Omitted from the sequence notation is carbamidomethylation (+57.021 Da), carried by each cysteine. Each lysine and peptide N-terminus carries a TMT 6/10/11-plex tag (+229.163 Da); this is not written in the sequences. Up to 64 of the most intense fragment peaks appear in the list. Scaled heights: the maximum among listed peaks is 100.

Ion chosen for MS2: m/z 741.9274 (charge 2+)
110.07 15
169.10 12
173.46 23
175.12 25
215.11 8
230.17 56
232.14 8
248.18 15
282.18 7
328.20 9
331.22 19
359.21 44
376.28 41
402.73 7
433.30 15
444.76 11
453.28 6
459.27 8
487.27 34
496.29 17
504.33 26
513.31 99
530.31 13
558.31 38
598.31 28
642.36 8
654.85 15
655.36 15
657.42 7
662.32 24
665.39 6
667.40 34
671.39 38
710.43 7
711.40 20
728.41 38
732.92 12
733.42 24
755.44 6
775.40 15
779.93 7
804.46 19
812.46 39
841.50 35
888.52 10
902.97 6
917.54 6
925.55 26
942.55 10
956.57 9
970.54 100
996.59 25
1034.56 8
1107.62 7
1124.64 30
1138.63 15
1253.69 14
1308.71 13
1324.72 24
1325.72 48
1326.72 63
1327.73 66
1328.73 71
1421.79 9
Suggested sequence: EQALGLEPALGR, probability 99%
Mods: only the fixed ones
Precursor mass error: -0.2 ppm
Protein match: Hormone-sensitive lipase (LIPE, Q05469)
Protein positions: 343-354
Peaks accounted for:
internal-PA	169.10
y1	175.12
y2-NH3	215.11
tag ion	230.17
y2	232.14
internal-PAL	282.18
y3-NH3	328.20
a1	331.22
b1	359.21
a2	459.27
b2	487.27
y5-NH3	496.29
y5	513.31
a3	530.31
b3	558.31
y6	642.36
b4	671.39
b5	728.41
p-H2O++	732.92
p-NH3++	733.42
y7	755.44
y8	812.46
b6	841.50
y9	925.55
a7	942.55
b7	970.54
y10	996.59
y11-NH3	1107.62
y11	1124.64
b9	1138.63
Further peaks fit a co-eluting peptide: DKADFCIIHYAGK (3+), giving y1 376.28, y2 433.30, y3 504.33, y4 667.40, y5 804.46, b4 888.52, y6 917.54, b7 1308.71, b8 1421.79

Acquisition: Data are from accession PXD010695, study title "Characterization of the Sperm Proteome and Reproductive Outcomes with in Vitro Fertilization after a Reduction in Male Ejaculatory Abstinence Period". organism=Homo sapiens. The sample: material: sperm from semen; clinical group: normal. enzyme=trypsin. Fragment spectra were generated by HCD and measured on Orbitrap Fusion.